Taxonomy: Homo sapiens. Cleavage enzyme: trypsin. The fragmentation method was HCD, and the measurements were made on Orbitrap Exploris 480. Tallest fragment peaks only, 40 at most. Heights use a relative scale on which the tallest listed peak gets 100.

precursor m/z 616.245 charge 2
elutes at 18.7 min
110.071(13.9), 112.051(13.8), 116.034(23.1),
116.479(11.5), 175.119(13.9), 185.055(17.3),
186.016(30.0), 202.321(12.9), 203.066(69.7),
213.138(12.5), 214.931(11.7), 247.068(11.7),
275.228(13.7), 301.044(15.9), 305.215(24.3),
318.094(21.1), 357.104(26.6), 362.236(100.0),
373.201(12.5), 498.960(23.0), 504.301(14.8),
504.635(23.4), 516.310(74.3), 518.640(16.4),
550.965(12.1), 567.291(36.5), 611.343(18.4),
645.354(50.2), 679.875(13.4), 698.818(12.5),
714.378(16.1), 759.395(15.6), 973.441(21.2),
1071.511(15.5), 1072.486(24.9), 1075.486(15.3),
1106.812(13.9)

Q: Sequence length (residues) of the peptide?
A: Length: 9 residues.

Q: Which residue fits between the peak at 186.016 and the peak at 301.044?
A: The residue mass of aspartate (D) is 115.027, which matches the gap of 115.028.

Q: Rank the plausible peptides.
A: [TMTpro]-GPGENGDDS[Phospho], probability 0.99

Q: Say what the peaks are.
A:
362.236 → b1
516.310 → b3
203.066 → y2-H3PO4
645.354 → b4
186.016 → y1
305.215 → cleaved tag
318.094 → y3-H3PO4
301.044 → y2
759.395 → b5

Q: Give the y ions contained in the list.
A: y1 and y2.

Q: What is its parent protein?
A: Twinfilin-2 (TWF2, Q6IBS0), residues 341 to 349.